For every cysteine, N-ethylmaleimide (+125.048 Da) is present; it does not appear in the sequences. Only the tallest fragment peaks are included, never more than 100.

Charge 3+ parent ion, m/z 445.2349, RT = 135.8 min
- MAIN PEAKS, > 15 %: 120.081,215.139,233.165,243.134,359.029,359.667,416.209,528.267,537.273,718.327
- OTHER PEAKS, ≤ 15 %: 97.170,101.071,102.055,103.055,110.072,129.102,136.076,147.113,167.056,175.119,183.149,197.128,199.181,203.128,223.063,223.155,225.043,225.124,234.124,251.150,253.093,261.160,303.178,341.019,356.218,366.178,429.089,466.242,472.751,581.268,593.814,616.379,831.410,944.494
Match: FLEILHDYQR (secure, 99%)
Mods: none | Monoisotopic mass: 1332.6826 Da | Mass error: +0.2 ppm | Backbone bonds with an ion: 9 of 9 | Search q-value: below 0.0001 | Protein's organism: Drosophila melanogaster | Neutral mass: 1332.683 Da | Order not shown by the fragments: none
Matched peaks: 175.119 is y1, 303.178 is y2, 466.242 is y3, 581.268 is y4, 718.327 is y5, 359.667 is y5^2, 831.410 is y6, 416.209 is y6^2, 944.494 is y7, 472.751 is y7^2, 537.273 is y8^2, 593.814 is y9^2, 261.160 is b2, 528.267 is y8-H2O^2, 233.165 is a2, 215.139 is internal LE-CO, 223.155 is internal LH-CO, 225.124 is internal LE-H2O, 243.134 is internal LE, 251.150 is internal LH, 253.093 is internal HD, 356.218 is internal LEI, 366.178 is internal LHD, 101.071 is imm Q, 102.055 is imm E, 110.072 is imm H, 120.081 is imm F, 136.076 is imm Y

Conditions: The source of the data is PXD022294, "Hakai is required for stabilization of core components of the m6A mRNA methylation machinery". Biological source: Drosophila melanogaster. Sample details: strain: S2R+; material: cells; genotype: control knockdown (lacZ dsRNA). The peptides come from proteins digested with trypsin. Setup: Q Exactive Plus, HCD.